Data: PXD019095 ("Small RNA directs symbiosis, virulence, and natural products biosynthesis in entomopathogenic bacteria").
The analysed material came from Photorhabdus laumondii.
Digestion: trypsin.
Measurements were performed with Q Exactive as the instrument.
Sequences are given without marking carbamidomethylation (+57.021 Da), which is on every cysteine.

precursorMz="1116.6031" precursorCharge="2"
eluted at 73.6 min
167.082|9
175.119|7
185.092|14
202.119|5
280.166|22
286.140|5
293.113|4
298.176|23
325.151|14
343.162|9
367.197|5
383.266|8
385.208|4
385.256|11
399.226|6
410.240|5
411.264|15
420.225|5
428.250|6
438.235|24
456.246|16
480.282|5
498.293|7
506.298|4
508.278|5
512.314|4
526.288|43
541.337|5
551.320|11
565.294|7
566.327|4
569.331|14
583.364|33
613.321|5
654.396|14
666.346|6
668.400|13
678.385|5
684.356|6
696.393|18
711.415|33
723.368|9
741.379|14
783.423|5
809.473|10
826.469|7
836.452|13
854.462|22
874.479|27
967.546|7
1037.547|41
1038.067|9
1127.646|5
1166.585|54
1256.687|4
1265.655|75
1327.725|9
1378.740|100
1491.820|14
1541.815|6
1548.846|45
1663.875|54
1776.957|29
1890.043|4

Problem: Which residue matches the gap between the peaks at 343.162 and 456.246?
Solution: Observed 113.084, residue mass 113.084, matched to leucine or isoleucine (L/I).

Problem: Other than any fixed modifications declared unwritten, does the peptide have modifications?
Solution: No.

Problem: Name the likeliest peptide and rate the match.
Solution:
1) ASPSLLDGIIVEYYGAPTPLR (prob. 99%)

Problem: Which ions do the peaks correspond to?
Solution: y12 at 1378.740 | y11 at 1265.655 | y15 at 1663.875 | y10 at 1166.585 | y14 at 1548.846 | int PSLLD at 526.288 | y9 at 1037.547 | y7 at 711.415 | y16 at 1776.957 | y8 at 874.479 | b5-H2O at 438.235 | int PSL at 298.176 | int PSL-H2O at 280.166 | b9 at 854.462 | b5 at 456.246 | int PSLL at 411.264 | b6 at 569.331 | y6 at 654.396 | y13 at 1491.820 | b4-H2O at 325.151 | b8 at 741.379 | int SP at 185.092 | b9-H2O at 836.452 | b6-H2O at 551.320 | y3 at 385.256 | b8-H2O at 723.368 | int SP-H2O at 167.082 | b4 at 343.162 | int GIIV at 383.266 | y1 at 175.119 | a9 at 826.469 | b10 at 967.546 | int LLDG at 399.226 | b7-H2O at 666.346 | b7 at 684.356 | a5 at 428.250 | int LDG at 286.140 | int APTP at 367.197 | a6 at 541.337 | y17 at 1890.043 | int SPSL at 385.208 | y5-NH3 at 566.327
Apparently also in the isolation window: EYLEGVDVAEGELVVLENVR [z=2] - b2 at 293.113 | y10 at 1127.646 | y11 at 1256.687 | y12 at 1327.725 | y14 at 1541.815